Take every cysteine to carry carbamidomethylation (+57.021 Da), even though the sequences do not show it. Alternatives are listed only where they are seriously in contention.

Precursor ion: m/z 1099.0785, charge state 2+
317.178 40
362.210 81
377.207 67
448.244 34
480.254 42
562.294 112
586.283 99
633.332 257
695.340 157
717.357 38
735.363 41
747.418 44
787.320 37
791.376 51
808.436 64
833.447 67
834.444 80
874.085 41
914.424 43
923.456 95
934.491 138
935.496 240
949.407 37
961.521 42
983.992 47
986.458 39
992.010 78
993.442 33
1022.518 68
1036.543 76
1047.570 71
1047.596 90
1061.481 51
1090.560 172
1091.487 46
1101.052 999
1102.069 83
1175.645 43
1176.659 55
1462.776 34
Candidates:
1) TIFASNTSSLQITSIANATTR: 0.99
Mods: none | Precursor mass error: +1.7 ppm | From protein: Hydroxyacyl-coenzyme A dehydrogenase, mitochondrial (HADH, Q16836) | Protein positions: 142-162 | Organism: Homo sapiens | Observed mass: 2196.142 Da
Explained peaks: {"633.332": "y6", "1090.560": "prec-NH3(2+)", "934.491": "y9", "562.294": "y5", "362.210": "b3", "992.010": "y19(2+)", "1047.570": "y10", "1022.518": "b10", "833.447": "y8", "377.207": "y3", "1176.659": "y11+i", "1175.645": "y11", "735.363": "b7", "717.357": "b7-H2O", "448.244": "y4", "1462.776": "y14"}

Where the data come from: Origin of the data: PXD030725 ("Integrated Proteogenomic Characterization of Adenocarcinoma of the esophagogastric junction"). The sample under study is from Homo sapiens. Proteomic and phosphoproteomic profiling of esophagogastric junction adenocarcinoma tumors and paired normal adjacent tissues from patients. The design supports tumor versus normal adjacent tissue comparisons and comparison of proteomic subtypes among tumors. Sample conditions: material: esophagogastric junction tissue. The proteins underwent trypsin digestion. The spectra were recorded on autoflex.